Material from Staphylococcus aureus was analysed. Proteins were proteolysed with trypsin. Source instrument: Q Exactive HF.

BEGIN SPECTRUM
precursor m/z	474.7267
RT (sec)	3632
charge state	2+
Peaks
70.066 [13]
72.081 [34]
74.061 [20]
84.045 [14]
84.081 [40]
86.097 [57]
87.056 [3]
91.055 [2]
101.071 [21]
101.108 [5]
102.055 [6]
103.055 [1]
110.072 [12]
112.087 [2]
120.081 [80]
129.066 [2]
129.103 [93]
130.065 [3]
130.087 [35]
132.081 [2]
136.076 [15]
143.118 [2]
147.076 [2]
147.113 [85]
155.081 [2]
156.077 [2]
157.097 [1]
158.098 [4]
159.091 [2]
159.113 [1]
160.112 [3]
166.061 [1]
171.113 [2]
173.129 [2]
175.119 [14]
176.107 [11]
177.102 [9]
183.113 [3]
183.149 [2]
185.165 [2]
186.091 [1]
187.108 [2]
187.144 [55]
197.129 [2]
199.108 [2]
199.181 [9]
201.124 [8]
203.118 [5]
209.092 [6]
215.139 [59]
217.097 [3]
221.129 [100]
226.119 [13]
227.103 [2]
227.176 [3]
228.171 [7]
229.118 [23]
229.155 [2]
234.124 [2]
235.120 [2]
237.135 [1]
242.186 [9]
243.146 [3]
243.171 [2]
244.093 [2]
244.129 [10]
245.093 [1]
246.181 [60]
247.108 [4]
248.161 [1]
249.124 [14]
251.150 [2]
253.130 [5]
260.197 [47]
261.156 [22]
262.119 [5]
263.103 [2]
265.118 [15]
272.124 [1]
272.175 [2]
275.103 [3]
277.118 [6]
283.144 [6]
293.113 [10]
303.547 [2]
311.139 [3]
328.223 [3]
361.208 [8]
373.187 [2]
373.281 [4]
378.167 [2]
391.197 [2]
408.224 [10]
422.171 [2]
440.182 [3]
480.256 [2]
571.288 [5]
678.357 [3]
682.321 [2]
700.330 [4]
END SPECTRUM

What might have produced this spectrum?
TFEYFNK
Estimated confidence: 99%

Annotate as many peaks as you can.
74.061 (a1), 84.045 (Imm-E-18), 84.081 (Imm-K-17), 87.056 (Imm-N), 101.108 (Imm-K), 102.055 (Imm-E), 120.081 (Imm-F), 129.103 (y1-18), 130.087 (y1-17), 136.076 (Imm-Y), 147.113 (y1), 221.129 (a2), 243.146 (y2-18), 244.129 (y2-17), 249.124 (b2), 261.156 (y2), 378.167 (b3), 391.197 (y3-17), 408.224 (y3), 422.171 (int. FEY-18), 440.182 (int. FEY), 571.288 (y4), 682.321 (y5-18), 700.330 (y5)

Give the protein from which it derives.
Oxidoreductase of aldo/keto reductase family, subgroup 1 (yvgN_2, A0A8G2MA11), residues 86 to 92; the same sequence is also encoded elsewhere (other genes: 10).

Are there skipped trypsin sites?
Missed sites: 0.

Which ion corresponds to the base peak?
Ion a2 is the peak at m/z 221.129: the first 2 residues (TF), charge 1+, minus CO.

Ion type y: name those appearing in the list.
y1, y2, y3, y4 and y5.